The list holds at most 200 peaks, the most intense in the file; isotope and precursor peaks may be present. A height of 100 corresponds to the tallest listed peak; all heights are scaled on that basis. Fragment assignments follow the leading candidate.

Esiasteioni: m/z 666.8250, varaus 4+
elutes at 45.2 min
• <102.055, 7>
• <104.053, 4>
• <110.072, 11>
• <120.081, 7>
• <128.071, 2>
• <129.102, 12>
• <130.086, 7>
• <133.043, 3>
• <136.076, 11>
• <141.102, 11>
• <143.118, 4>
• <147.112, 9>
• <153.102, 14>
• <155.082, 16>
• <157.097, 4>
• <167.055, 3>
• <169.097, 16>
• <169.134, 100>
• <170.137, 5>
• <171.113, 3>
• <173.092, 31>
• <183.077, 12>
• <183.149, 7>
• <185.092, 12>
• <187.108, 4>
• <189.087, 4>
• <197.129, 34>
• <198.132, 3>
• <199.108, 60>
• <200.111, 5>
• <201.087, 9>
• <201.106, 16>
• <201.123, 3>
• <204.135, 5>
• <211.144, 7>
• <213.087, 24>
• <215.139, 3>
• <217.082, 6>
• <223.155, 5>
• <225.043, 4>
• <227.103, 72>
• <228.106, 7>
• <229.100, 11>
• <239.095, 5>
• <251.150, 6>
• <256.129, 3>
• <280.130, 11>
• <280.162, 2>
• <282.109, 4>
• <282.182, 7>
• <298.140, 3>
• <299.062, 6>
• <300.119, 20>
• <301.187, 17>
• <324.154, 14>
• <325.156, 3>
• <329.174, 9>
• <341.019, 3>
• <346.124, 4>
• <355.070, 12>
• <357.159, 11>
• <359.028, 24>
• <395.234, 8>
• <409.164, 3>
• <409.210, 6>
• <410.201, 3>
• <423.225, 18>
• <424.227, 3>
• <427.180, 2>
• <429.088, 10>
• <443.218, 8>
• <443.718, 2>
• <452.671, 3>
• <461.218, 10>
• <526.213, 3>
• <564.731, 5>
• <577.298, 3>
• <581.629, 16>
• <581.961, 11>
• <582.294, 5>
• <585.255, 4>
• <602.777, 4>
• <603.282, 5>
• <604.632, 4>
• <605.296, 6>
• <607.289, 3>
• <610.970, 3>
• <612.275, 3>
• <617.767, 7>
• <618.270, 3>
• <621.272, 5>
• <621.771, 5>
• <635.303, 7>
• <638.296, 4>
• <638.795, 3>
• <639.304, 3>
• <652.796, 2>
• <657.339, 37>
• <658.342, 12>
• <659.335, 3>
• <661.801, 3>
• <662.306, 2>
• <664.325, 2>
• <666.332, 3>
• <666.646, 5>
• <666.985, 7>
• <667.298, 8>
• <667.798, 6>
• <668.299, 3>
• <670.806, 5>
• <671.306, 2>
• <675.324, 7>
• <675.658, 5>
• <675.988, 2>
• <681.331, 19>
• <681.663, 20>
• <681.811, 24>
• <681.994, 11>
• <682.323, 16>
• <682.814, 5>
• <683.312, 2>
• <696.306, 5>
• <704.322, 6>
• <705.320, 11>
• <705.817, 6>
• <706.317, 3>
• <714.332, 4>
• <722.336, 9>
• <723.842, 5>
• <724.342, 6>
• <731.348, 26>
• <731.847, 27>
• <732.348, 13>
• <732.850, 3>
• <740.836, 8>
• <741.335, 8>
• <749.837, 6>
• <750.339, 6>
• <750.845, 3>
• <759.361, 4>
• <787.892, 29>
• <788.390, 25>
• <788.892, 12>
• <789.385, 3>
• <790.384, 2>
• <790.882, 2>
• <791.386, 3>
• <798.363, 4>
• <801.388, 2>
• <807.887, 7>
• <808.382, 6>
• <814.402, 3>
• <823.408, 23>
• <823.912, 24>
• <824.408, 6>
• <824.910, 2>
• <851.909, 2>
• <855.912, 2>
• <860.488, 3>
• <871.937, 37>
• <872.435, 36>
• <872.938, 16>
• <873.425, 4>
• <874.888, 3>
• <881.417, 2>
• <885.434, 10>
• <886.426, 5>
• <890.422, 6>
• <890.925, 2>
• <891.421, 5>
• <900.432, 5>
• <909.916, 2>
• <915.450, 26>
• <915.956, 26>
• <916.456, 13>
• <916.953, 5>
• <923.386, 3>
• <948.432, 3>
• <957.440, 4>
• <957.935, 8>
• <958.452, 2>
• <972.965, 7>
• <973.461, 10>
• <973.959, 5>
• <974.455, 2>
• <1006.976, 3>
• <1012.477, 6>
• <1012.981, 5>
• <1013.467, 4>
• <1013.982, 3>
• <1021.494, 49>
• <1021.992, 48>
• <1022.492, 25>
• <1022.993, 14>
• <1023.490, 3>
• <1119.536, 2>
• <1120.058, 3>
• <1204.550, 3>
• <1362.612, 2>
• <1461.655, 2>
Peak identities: none made
Proposed peptides: no confident match
Neutral mass: 2663.271 Da

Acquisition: The sample derives from Salmo salar. Sample details: material: blood serum. The proteins had been digested by trypsin. Which instrument and fragmentation? Q Exactive and HCD.